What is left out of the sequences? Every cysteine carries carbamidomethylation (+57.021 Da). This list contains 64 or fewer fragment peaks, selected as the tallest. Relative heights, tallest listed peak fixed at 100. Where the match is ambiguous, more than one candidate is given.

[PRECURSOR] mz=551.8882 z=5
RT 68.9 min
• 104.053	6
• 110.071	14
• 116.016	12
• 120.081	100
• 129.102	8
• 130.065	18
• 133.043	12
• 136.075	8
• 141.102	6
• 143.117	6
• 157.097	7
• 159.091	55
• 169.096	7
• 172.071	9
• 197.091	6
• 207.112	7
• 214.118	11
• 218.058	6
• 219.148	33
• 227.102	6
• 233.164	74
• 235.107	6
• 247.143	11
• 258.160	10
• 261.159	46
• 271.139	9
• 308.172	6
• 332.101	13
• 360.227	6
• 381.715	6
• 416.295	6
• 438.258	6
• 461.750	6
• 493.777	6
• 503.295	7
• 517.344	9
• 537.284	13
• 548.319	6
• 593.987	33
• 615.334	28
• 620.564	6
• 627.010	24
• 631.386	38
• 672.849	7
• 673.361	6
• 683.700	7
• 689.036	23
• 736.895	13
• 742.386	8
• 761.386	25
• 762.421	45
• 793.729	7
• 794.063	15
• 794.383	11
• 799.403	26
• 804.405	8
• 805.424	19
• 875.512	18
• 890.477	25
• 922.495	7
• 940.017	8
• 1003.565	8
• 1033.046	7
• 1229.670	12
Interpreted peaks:
ion	m/z
y3 +LRK	416.295
y4 +T	517.344
y5 +N	631.386
y6 +M	762.421
y6++	381.715
y7 +L	875.512
y7++	438.258
y8 +Q	1003.565
y10 +PE	1229.670
y10++	615.334
y11++ +D	672.849
y12++ +K	736.895
y13++ +H	805.424
y13+++	537.284
y15++ +GI	890.477
y15+++	593.987
y16++ +V	940.017
y16+++	627.010
y17++ +W	1033.046
y17+++	689.036
y18+++ +C	742.386
y19+++ +G	761.386
y20+++ +N	799.403
b2 +IF	261.159
b3 +V	360.227
y1-H2O	129.102
y8-NH3++	493.777
a2	233.164
internal-VG	157.097
internal-NG	172.071
internal-VN	214.118
internal-GC	218.058
internal-FV-CO	219.148
internal-PE	227.102
internal-FV	247.143
internal-VNG	271.139
internal-GIH	308.172
internal-NGC	332.101
imm. M	104.053
imm. H	110.071
imm. F	120.081
imm. C(cam)	133.043
imm. W	159.091
Shortlist:
1. IFVNGCWVGIHKDPEQLMNTLRK, 99%
Formula: C123H195N35O33S2
Theoretical neutral mass: 2754.4098 Da
Bond coverage: 17 of 22
From protein: DNA-directed RNA polymerase II subunit RPB2 (POLR2B, P30876)
Taxon: Homo sapiens
Precursor neutral mass: 2754.405 Da

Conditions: Sampled organism(s): Homo sapiens. Sample details: extract: whole proteome; method: triplex SILAC (light/medium/heavy), basic reversed-phase fractionation, Q Exactive; silac mix: light lenalidomide 1 uM, medium lenalidomide 10 uM, heavy DMSO; fraction: 06. The digestion used trypsin. Which fragmentation method? HCD.